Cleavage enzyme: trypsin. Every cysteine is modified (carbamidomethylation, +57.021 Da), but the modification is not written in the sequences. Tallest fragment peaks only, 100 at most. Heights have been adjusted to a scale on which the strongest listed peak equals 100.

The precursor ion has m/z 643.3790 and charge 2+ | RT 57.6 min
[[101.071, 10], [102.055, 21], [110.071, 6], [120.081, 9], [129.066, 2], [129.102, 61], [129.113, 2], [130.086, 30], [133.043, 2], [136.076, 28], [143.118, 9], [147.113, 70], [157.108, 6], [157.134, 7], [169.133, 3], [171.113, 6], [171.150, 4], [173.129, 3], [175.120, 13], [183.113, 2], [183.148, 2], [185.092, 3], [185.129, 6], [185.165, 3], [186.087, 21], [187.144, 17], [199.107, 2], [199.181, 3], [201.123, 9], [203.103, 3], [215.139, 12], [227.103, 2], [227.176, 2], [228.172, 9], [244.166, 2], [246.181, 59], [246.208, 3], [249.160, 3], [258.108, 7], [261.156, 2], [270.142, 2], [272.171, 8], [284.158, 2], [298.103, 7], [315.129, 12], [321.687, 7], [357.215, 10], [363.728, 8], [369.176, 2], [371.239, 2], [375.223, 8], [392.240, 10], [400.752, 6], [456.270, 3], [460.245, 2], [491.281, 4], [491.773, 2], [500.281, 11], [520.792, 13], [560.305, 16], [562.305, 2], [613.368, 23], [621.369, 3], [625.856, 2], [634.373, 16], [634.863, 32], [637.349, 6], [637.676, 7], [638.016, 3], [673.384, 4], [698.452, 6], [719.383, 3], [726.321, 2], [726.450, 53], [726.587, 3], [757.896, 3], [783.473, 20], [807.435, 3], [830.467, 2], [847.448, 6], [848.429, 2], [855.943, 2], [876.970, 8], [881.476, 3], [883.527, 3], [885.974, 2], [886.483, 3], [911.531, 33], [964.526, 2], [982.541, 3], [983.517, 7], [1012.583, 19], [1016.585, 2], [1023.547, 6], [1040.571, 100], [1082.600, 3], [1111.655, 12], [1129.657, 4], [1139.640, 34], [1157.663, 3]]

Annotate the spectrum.
147.113: y1 +K
246.181: y2 +V
375.223: y3 +E
560.305: y5 +GQ
673.384: y6 +L
1129.657: y10
371.239: b3 +RLT
500.281: b4 +E
613.368: b5 +L
726.450: b6 +L
363.728: b6^2
783.473: b7 +G
392.240: b7^2
911.531: b8 +Q
456.270: b8^2
1040.571: b9 +E
520.792: b9^2
1139.640: b10 +V
129.102: y1-18
130.086: y1-17
228.172: y2-18
357.215: y3-18
1023.547: b9-17
129.113: a1
698.452: a6
1012.583: a9
634.373: prec-18^2
634.863: prec-17^2
143.118: int LG-28
171.113: int LG
186.087: int GQ
187.144: int LT-28
199.181: int LL-28
215.139: int LT
227.176: int LL
258.108: int QE
315.129: int GQE
101.071: imm(Q)
102.055: imm(E)

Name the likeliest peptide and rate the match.
RLTELLGQEVK, very high

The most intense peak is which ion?
The peak at m/z 1040.571 belongs to b9, i.e. the first 9 residues (RLTELLGQE), charge 1+.

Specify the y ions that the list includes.
y1, y2, y3, y5, y6 and y10.

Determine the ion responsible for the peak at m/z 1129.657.
Assignment for m/z 1129.657: y10, i.e. the last 10 residues (LTELLGQEVK), charge 1+.

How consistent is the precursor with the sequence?
Theory gives m/z 643.3774; the error is then +2.6 ppm.